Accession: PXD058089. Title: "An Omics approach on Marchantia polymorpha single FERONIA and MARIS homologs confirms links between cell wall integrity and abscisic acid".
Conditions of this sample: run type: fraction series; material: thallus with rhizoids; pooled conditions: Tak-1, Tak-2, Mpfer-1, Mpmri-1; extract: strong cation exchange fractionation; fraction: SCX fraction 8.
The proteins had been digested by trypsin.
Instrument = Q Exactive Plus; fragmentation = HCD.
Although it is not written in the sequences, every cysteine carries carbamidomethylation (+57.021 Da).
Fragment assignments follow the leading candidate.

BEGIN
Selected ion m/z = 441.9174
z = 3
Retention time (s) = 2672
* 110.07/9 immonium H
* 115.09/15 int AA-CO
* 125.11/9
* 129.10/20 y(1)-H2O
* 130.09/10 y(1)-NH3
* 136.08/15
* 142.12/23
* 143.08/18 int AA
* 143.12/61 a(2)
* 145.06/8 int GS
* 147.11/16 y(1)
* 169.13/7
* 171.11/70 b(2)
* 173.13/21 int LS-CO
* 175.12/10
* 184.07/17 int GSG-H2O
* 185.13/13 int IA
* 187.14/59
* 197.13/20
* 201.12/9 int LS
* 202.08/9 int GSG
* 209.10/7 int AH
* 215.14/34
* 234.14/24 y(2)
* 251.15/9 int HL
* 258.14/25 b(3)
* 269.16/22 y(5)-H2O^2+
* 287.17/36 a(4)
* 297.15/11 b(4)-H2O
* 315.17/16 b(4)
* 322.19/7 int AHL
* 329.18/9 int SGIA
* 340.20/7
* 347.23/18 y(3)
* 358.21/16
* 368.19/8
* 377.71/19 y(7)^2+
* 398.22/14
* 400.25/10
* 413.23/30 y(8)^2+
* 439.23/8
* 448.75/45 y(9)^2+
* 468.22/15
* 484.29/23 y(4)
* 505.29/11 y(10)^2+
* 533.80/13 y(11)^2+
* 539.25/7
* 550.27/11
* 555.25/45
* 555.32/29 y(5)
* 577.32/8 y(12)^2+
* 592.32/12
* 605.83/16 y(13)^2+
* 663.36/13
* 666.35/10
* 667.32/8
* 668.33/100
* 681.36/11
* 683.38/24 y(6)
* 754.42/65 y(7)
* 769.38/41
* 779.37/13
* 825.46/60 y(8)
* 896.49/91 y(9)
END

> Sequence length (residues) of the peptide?
Residues: 14.

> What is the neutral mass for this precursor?
1322.730 Da, calculated as (m/z − 1.00728) × 3.

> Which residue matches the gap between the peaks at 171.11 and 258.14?
Observed difference: 87.03. Matching residue: serine (S). Residue mass: 87.03.

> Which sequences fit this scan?
LGSGIAAAQAHLSK
Assignment confidence: confident, 99%